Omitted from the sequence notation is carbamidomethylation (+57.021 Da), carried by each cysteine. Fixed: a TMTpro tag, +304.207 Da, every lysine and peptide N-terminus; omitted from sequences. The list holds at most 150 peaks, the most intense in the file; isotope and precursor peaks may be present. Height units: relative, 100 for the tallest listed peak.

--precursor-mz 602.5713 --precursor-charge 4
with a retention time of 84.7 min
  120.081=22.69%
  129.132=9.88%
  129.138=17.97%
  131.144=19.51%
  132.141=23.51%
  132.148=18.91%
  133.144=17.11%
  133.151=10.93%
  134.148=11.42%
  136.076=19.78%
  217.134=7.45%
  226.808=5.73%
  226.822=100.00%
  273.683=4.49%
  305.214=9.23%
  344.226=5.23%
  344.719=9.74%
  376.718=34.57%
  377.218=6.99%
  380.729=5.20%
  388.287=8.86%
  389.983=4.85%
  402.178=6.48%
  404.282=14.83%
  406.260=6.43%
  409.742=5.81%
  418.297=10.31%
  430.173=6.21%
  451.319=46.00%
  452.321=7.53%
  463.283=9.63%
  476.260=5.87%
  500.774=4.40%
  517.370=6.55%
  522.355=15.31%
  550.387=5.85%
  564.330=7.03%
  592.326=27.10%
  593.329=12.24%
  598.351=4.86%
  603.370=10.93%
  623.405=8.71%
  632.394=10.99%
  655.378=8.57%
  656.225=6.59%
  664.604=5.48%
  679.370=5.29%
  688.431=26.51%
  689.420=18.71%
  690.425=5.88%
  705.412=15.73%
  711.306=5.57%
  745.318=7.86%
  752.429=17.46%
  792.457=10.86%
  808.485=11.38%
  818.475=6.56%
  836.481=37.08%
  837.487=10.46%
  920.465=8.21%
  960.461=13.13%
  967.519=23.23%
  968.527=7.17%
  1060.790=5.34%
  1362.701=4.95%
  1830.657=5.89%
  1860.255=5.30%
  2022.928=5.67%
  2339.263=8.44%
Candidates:
1. VIN[Deamidated]GFMIQGGGFEPGM[Oxidation]K | strong, 95%
Mods: deamidation on N3 and oxidation on M16; Mass error: -0.5 ppm; Intensity explained: 54%; Bonds covered: 10 of 16; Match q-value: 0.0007; Observed mass: 2406.256 Da
Labelled peaks: y1 at 451.319; y2 at 598.351; y3 at 655.378; y4 at 752.429; y4(2+) at 376.718; b1 at 404.282; b2 at 517.370; b3 at 632.394; b4 at 689.420; b5 at 836.481; b6 at 967.519; y4-64 at 688.431; y4-64(2+) at 344.719; b5-18 at 818.475; b11-17 at 1362.701; a5 at 808.485; immonium F at 120.081; tag ion at 305.214; tag reporter at 129.132; tag reporter at 129.138; tag reporter at 131.144; tag reporter at 132.141; tag reporter at 132.148; tag reporter at 133.144; tag reporter at 133.151; tag reporter at 134.148; y4(2+) 13C at 377.218; y1 13C at 452.321; b4 13C at 690.425; b5 13C at 837.487; b6 13C at 968.527

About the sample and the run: Protease for the digest: trypsin. The instrument used was Orbitrap Fusion Lumos.